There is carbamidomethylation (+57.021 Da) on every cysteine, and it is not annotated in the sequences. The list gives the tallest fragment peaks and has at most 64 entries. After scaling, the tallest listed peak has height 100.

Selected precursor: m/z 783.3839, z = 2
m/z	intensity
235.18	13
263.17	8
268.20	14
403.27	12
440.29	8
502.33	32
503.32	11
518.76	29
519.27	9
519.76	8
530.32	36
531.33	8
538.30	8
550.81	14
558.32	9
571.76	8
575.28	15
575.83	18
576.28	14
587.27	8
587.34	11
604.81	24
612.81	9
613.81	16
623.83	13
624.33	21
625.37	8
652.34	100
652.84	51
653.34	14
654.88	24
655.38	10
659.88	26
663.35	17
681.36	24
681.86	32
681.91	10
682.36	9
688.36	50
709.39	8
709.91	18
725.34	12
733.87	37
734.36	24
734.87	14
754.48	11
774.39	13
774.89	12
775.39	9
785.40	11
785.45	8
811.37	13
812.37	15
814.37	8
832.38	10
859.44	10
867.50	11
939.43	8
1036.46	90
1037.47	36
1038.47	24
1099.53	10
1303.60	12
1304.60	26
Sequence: VYGPLPQSFDKEW
How sure: confident, 99%
Elemental formula: C75H104N16O21
Explained intensity: 39%
From protein: Cytochrome c oxidase subunit 4 isoform 1, mitochondrial (COX4I1, P13073)
Protein positions: 125-137
Species: Homo sapiens
Residues the ladder does not order: S8-W13
Identified fragments:
m/z 235.18: a2
m/z 263.17: b2
m/z 502.33: a5
m/z 518.76: y8²⁺
m/z 530.32: b5
m/z 531.33: b5+i
m/z 575.28: y9²⁺
m/z 623.83: y10²⁺
m/z 652.34: y11²⁺
m/z 733.87: y12²⁺
m/z 774.39: p-H2O²⁺
m/z 811.37: y6
m/z 939.43: y7
m/z 1036.46: y8
m/z 1037.47: y8+i
m/z 1303.60: y11

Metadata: Sample organism: Homo sapiens. Sample details: material: neural retina; clinical group: healthy (no visual impairment). Proteins were digested with chymotrypsin. The spectra were recorded on timsTOF Pro 2. Expect fragment mass errors of up to 0.5 m/z.